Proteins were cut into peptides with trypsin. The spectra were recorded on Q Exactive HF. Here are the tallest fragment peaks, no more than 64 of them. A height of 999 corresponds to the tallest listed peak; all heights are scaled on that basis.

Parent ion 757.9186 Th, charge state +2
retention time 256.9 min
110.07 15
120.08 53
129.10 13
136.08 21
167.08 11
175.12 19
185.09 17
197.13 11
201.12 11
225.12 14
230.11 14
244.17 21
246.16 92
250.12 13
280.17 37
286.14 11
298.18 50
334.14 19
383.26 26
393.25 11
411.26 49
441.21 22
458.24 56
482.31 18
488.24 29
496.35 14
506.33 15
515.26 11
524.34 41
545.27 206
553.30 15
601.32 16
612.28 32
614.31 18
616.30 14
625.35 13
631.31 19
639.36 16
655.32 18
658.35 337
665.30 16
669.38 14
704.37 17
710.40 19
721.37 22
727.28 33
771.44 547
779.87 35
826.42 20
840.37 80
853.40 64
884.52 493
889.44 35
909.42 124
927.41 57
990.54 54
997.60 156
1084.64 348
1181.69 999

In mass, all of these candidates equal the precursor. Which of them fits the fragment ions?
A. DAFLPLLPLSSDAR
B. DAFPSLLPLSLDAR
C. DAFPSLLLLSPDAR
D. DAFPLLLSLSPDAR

C: DAFPSLLLLSPDAR. b and y ions matched: 4 for A, 9 for B, 12 for C and 8 for D.

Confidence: confident
Fragment assignments: 175.12 y1, 246.16 y2, 458.24 y4, 545.27 y5, 658.35 y6, 771.44 y7, 884.52 y8, 997.60 y9, 1084.64 y10, 1181.69 y11, 334.14 b3, 631.31 b6, 441.21 y4-NH3, 167.08 internal-PS-H2O, 185.09 internal-PS, 201.12 internal-SL, 280.17 internal-PSL-H2O, 298.18 internal-PSL, 411.26 internal-PSLL, 524.34 internal-PSLLL, 120.08 Imm-F